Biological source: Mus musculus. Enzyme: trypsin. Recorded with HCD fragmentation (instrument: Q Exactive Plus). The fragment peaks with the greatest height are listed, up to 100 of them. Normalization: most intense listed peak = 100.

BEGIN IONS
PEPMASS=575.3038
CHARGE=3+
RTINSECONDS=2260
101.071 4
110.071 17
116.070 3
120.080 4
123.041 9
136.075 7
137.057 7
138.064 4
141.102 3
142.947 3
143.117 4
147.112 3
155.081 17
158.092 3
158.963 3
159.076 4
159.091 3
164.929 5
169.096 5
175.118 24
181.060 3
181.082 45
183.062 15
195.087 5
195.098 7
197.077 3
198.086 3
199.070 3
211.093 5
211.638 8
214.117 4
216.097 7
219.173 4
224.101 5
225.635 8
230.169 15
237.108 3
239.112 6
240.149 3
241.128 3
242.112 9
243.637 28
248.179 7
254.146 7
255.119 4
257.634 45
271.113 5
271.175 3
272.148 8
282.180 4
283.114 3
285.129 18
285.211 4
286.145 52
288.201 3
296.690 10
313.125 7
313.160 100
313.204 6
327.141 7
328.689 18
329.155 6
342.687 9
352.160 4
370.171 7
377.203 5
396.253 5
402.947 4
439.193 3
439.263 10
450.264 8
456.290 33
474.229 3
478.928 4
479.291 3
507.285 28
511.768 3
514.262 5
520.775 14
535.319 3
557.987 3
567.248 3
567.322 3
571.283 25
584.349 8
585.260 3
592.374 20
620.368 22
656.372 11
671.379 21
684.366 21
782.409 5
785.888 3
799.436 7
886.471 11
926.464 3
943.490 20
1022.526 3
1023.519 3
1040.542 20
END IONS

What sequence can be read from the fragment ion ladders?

The precursor, m/z 575.3038 with charge state 3+, has neutral mass 1722.890 Da.

y ions, from the C-terminus, starting at water plus a proton (19.018):
y1 175.118: +156.100 = R
y2 288.201: +113.083 = L/I
y4 456.290: +168.089 = maybe A + P; order not shown
y5 584.349: +128.059 = Q
y6 671.379: +87.030 = S
y7 799.436: +128.057 = Q
y8 886.471: +87.035 = S
y9 943.490: +57.019 = G
y10 1040.542: +97.052 = P
Taking the last y ion from MH+ leaves 683.35 = an unassigned stretch

b ladder, starting at 1.007 for a proton, read from the N-terminus:
b1 377.203: +376.196 = M(+15.99) with the terminal +229.16
b2 514.262: +137.059 = H
b3 571.283: +57.021 = G
b4 684.366: +113.083 = L/I

What the steps support is [+229.1629]-M[+15.9949]HGLPGSQSQ<gap 168.089>LR; they leave the rest open. Each L may be isoleucine.

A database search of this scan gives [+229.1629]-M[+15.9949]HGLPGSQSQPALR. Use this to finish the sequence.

PA weighs 168.090, for the gap of 168.089.
Whole peptide: calculated 1722.904 Da, measured 1722.890.

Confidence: 0.99
Ions assigned:
- b3++, 286.145
- b2++, 257.634
- y4, 456.290
- b3-CH4SO, 507.285
- b3, 571.283
- y1, 175.118
- b4-CH4SO, 620.368
- b4, 684.366
- y6, 671.379
- y10, 1040.542
- y9, 943.490
- imm H, 110.071
- intact tag, 230.169
- y10++, 520.775
- a4, 656.372
- y8, 886.471
- y4-NH3, 439.263
- int(PGS), 242.112
- b4++, 342.687
- y5, 584.349
- b2-CH4SO, 450.264
- int(PGSQ), 370.171
- y7, 799.436
- y7-NH3, 782.409
- b2, 514.262
- b1, 377.203
- int(PGS-H2O), 224.101
- imm Q, 101.071
- int(PAL), 282.180
- y2-NH3, 271.175
- y10-NH3, 1023.519
- y1-NH3, 158.092
- int(PGSQSQ), 585.260
- y5-NH3, 567.322
- y2, 288.201
- y9-NH3, 926.464
- y10-H2O++, 511.768
- y10-H2O, 1022.526